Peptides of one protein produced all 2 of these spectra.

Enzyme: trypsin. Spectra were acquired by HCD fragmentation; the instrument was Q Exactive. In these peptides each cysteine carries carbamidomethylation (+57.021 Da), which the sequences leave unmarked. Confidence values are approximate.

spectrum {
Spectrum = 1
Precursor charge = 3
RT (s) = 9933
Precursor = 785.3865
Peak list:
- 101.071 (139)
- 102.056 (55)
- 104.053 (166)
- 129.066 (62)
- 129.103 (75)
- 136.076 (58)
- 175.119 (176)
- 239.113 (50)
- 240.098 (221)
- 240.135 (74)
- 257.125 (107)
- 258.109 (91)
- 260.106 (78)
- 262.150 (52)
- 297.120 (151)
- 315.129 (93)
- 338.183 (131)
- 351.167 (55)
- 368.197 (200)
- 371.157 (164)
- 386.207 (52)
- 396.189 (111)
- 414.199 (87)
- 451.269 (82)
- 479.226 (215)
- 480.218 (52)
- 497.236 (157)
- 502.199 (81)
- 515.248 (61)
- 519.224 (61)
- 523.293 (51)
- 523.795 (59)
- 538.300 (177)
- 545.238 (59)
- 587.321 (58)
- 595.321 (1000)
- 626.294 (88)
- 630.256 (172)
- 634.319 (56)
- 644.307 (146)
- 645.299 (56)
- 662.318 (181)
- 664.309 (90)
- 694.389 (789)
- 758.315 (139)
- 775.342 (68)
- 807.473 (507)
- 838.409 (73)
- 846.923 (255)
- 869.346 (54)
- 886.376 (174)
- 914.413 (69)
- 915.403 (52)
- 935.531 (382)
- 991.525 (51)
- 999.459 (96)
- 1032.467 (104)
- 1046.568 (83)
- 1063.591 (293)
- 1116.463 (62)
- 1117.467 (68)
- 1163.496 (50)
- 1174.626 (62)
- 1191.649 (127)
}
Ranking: {"EQGVTFPSGEMQQQLVGSLYR": "99%"}
Ions assigned: immonium Q 101.071 | a1 102.056 | immonium M 104.053 | immonium Y 136.076 | y1 175.119 | b2-H2O 240.098 | int QQ 257.125 | b2 258.109 | int MQ 260.106 | b3-H2O 297.120 | b3 315.129 | y2 338.183 | int PSGE 371.157 | a4 386.207 | b4-H2O 396.189 | b4 414.199 | y3 451.269 | b5-H2O 497.236 | int PSGEM 502.199 | b5 515.248 | y9-H2O 2+ 523.293 | y9-H2O 2+ isotope 523.795 | y4 538.300 | y10-H2O 2+ 587.321 | y5 595.321 | int PSGEMQ 630.256 | a6 634.319 | b6-H2O 644.307 | b6 662.318 | y6 694.389 | y7 807.473 | y15-NH3 2+ 838.409 | y15 2+ 846.923 | y8 935.531 | b10 1032.467 | y9-NH3 1046.568 | y9 1063.591 | b11 1163.496 | y10-NH3 1174.626 | y10 1191.649

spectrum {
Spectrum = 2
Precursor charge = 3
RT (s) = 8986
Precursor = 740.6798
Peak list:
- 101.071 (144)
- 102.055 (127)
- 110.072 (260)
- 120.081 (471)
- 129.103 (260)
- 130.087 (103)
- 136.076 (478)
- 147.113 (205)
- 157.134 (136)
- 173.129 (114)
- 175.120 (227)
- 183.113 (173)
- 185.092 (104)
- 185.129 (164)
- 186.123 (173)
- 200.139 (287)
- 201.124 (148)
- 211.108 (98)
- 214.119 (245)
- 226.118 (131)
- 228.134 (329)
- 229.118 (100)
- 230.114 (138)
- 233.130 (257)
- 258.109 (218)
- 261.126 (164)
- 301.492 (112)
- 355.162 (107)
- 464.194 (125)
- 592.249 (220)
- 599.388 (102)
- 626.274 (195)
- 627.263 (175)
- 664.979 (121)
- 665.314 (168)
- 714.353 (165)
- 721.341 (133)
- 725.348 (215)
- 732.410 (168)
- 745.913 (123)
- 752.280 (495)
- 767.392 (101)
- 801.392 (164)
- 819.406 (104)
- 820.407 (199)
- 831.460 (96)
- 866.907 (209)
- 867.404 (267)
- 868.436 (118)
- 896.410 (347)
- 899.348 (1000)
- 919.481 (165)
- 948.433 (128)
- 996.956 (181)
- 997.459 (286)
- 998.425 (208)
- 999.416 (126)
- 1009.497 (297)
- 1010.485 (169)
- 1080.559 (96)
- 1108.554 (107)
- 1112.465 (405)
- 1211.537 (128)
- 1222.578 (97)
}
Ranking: {"VGDPQEVNGIVNVFCQCER": "99%"}
Ions assigned: immonium Q 101.071 | immonium E 102.055 | immonium F 120.081 | a2 129.103 | y1 175.120 | int PQE 355.162 | y3 464.194 | y4 592.249 | b6 626.274 | b7 725.348 | y5 752.280 | b9 896.410 | y6 899.348 | y7 998.425 | b10 1009.497 | b11 1108.554 | y8 1112.465 | y9 1211.537

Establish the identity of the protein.
Fatty acid synthase (FASN, P12276, Gallus gallus).